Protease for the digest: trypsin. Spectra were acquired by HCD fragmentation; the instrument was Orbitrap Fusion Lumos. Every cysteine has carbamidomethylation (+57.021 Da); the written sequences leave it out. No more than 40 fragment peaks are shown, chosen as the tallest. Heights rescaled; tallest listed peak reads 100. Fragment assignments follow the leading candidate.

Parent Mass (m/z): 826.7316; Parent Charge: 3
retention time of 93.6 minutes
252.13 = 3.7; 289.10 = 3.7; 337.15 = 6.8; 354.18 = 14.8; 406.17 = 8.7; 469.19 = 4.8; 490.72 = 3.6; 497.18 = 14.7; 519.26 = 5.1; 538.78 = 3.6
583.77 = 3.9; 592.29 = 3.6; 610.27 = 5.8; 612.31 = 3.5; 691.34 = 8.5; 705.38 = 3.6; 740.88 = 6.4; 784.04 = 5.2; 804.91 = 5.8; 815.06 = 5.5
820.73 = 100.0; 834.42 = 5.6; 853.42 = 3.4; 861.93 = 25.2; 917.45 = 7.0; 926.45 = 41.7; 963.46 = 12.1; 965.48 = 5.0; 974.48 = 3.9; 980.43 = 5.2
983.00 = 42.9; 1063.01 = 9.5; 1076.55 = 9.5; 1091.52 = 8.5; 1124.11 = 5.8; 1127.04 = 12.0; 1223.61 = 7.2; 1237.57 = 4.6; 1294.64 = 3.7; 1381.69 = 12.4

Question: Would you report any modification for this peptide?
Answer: The answer is no.

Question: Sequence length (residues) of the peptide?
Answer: Its length is 21 residues.

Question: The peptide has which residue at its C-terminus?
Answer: The residue is lysine (K).

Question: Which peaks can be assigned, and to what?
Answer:
m/z 289.10: internal AGC
m/z 337.15: b(4)-NH3
m/z 354.18: b(4)
m/z 497.18: b(5)-NH3
m/z 538.78: y(8)²⁺
m/z 592.29: y(4)
m/z 612.31: y(9)²⁺
m/z 691.34: y(11)²⁺
m/z 705.38: y(5)
m/z 740.88: y(12)²⁺
m/z 784.04: y(20)³⁺
m/z 804.91: y(13)²⁺
m/z 820.73: prec-H2O³⁺
m/z 834.42: y(6)
m/z 853.42: y(14)-NH3²⁺
m/z 861.93: y(14)²⁺
m/z 917.45: y(15)-H2O²⁺
m/z 926.45: y(15)²⁺
m/z 963.46: y(7)
m/z 974.48: y(16)-NH3²⁺
m/z 980.43: b(9)-H2O
m/z 983.00: y(16)²⁺
m/z 1063.01: y(17)²⁺
m/z 1076.55: y(8)
m/z 1091.52: y(18)²⁺
m/z 1127.04: y(19)²⁺
m/z 1223.61: y(9)
m/z 1237.57: b(12)-H2O
m/z 1294.64: y(10)
m/z 1381.69: y(11)

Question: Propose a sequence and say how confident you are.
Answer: QPAGCLENQVSAFLEEICREK [very high, 99%]